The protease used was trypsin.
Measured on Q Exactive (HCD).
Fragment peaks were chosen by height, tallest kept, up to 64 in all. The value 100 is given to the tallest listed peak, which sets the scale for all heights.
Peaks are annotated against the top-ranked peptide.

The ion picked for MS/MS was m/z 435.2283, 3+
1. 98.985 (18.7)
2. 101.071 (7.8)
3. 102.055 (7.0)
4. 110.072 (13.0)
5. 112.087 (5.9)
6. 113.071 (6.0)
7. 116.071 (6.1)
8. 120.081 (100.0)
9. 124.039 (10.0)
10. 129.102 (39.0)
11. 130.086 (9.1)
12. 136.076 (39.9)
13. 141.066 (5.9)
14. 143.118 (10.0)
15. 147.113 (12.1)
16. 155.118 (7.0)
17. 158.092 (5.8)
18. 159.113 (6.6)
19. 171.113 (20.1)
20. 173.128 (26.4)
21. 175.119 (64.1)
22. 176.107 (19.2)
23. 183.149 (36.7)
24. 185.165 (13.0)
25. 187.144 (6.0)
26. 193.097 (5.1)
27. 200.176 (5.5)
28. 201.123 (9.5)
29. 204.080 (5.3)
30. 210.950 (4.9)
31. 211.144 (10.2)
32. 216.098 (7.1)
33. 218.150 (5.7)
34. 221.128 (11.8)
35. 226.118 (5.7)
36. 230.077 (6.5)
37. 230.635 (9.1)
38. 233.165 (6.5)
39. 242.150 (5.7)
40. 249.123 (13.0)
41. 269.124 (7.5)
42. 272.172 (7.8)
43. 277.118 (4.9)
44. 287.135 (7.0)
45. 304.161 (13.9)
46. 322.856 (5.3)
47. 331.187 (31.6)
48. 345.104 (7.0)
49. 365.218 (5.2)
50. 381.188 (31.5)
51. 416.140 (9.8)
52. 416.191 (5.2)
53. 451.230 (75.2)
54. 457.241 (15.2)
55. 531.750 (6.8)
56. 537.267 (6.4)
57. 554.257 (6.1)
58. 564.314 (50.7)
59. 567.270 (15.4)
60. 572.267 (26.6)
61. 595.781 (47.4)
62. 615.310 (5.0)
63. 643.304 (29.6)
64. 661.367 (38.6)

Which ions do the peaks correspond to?
175.119 y1+ +R
304.161 y2+ +E
451.230 y3+ +F
226.118 y3++
564.314 y4+ +L
661.367 y5+ +P
331.187 y5++
457.241 b4+
572.267 b5+ +D
643.304 b6+ +A
158.092 y1-NH3+
287.135 y2-NH3+
211.144 b2-NH3+
554.257 b5-H2O+
200.176 a2+
615.310 a6+
230.077 int ND
249.123 int FE-CO
277.118 int FE
345.104 int NDD
416.140 int NDDA
102.055 immonium E
112.087 immonium R-NH3
120.081 immonium F

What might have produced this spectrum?
KVNDDAPLFER, probability 99%

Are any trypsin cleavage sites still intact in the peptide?
1 altogether: after K1.